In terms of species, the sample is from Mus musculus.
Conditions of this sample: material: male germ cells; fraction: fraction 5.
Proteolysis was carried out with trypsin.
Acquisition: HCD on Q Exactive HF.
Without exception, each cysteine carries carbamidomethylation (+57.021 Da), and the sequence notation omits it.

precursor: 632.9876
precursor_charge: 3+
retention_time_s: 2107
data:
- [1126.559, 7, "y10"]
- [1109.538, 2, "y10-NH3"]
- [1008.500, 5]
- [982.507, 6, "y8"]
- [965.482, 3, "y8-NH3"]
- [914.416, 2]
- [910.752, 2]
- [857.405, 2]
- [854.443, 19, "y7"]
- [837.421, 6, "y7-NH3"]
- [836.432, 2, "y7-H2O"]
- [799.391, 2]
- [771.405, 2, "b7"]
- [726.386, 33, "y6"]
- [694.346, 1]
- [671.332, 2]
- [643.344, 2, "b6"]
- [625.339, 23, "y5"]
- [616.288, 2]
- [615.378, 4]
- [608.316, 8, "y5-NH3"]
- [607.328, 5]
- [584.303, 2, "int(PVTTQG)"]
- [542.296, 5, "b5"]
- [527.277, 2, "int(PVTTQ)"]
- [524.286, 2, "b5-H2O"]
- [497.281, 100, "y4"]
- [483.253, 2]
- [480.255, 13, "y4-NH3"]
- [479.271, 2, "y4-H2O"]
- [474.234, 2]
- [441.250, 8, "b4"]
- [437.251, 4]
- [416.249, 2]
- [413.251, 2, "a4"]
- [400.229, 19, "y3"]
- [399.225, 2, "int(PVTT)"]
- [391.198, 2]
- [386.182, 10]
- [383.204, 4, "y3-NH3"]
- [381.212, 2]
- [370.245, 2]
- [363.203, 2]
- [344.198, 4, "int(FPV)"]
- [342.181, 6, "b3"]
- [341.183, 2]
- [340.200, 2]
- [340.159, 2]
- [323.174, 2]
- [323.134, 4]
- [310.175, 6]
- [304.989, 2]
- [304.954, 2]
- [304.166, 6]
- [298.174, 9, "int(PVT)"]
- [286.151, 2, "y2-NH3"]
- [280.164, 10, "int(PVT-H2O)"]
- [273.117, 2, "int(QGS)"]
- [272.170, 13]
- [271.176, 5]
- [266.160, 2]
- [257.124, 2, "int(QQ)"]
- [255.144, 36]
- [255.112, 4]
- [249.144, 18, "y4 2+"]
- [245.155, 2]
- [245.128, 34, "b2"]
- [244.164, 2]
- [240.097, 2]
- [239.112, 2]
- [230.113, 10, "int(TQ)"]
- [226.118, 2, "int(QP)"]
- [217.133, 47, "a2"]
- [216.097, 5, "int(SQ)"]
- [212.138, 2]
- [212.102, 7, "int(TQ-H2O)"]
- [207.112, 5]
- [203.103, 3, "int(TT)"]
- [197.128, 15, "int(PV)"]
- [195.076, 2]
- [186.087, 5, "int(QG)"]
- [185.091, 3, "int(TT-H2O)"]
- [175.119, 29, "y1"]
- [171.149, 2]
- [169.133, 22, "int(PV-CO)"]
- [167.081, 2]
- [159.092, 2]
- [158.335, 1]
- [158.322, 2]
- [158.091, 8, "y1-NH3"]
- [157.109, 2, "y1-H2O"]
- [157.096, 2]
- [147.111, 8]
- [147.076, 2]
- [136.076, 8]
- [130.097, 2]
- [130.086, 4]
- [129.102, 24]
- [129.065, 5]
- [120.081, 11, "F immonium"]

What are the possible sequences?
PFPVTTQGSQQTQPPQR
P(correct): 99%
Alternative assignments: nothing close

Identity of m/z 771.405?
The ion b7 gives the peak at m/z 771.405; it corresponds to the first 7 residues (PFPVTTQ), charge 1+.

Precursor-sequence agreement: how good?
Calculation gives m/z 632.9903, hence an error of -4.2 ppm.

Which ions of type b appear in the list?
b2, b3, b4, b5, b6 and b7.

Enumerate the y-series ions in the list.
y1, y3, y4, y5, y6, y7, y8 and y10.